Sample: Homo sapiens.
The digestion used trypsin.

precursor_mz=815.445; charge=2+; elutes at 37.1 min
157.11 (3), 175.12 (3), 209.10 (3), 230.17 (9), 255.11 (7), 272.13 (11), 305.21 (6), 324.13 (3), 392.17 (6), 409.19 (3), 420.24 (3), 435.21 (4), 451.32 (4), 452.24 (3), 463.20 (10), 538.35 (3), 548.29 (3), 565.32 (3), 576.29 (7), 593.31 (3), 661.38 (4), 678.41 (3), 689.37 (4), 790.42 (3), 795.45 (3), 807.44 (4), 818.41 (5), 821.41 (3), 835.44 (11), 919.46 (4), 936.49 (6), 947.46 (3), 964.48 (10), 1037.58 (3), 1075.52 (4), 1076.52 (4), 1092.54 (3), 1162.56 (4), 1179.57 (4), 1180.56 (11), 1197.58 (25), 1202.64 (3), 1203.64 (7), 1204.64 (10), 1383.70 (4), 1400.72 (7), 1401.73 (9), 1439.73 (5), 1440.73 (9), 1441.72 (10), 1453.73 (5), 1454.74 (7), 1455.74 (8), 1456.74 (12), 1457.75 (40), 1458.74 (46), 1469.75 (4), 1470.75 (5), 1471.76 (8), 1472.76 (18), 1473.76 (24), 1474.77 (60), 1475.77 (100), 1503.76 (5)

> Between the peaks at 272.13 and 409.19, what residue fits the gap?
Observed 137.06, residue mass 137.06, matched to histidine (H).

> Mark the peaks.
y1 at 451.32 | y2 at 538.35 | y4 at 795.45 | y6 at 1037.58 | b2 at 272.13 | b3 at 409.19 | b5 at 593.31 | b7 at 835.44 | b8 at 964.48 | b9 at 1092.54 | b10 at 1179.57 | b2-17 at 255.11 | b3-17 at 392.17 | b4-17 at 463.20 | b5-17 at 576.29 | b6-17 at 689.37 | b7-17 at 818.41 | b8-17 at 947.46 | b9-17 at 1075.52 | b10-17 at 1162.56 | a5 at 565.32 | a7 at 807.44 | a8 at 936.49 | internal DHA at 324.13 | whole tag at 305.21 | b9-17+i at 1076.52

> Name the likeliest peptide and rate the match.
RDHALLEEQSK(+304.21) [99%]

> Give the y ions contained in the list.
y1, y2, y4 and y6.

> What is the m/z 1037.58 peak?
The annotation at m/z 1037.58 is y6, which stands for the last 6 residues (LEEQSK), charge 1+.

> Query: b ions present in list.
b2, b3, b5, b7, b8, b9 and b10.

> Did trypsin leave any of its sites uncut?
1 in total, after R1.